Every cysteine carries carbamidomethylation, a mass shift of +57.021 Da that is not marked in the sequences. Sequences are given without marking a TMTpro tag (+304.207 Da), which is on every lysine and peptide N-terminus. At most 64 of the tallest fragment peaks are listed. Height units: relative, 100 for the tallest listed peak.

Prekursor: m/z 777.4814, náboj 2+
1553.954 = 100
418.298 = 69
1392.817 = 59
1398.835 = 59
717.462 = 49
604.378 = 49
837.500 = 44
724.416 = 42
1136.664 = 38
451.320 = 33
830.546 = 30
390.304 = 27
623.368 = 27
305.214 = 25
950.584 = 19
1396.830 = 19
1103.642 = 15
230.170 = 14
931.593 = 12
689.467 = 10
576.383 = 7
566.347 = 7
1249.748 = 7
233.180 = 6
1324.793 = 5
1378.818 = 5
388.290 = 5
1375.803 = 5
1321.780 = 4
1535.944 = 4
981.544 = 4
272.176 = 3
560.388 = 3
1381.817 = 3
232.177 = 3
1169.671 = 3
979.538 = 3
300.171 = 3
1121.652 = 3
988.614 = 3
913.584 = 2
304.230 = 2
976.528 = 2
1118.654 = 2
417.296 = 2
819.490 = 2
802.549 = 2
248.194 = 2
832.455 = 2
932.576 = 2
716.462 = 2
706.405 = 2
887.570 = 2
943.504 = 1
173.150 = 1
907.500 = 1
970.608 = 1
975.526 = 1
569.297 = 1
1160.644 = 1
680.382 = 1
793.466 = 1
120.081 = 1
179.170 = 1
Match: IWILTGDK
Chance of being right: 99%
Chemical formula: C61[13C]14H122N12[15N]4O18
Monoisotopic mass: 1552.9474 Da
Intensity explained: 72%
Bonds covered: 7 of 7
Fragment matches: 451.320 [y(1)] | 566.347 [y(2)] | 623.368 [y(3)] | 724.416 [y(4)] | 837.500 [y(5)] | 950.584 [y(6)] | 1136.664 [y(7)] | 418.298 [b(1)] | 604.378 [b(2)] | 717.462 [b(3)] | 830.546 [b(4)] | 931.593 [b(5)] | 988.614 [b(6)] | 1103.642 [b(7)] | 706.405 [y(4)-H2O] | 819.490 [y(5)-H2O] | 932.576 [y(6)-H2O] | 1118.654 [y(7)-H2O] | 913.584 [b(5)-H2O] | 970.608 [b(6)-H2O] | 390.304 [a(1)] | 576.383 [a(2)] | 689.467 [a(3)] | 802.549 [a(4)] | 1553.954 [parent] | 272.176 [int. WI-CO] | 300.171 [int. WI] | 305.214 [whole tag]

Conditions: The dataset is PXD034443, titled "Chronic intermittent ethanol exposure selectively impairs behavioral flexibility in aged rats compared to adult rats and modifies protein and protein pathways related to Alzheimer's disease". Organism of origin: Rattus norvegicus. The sample: material: hippocampus; time: young adult (8 weeks old at start); tmt mix: ethanol gavage and water gavage rats; fraction: 23. For digestion, trypsin was used. Mass spectrometer: Q Exactive HF.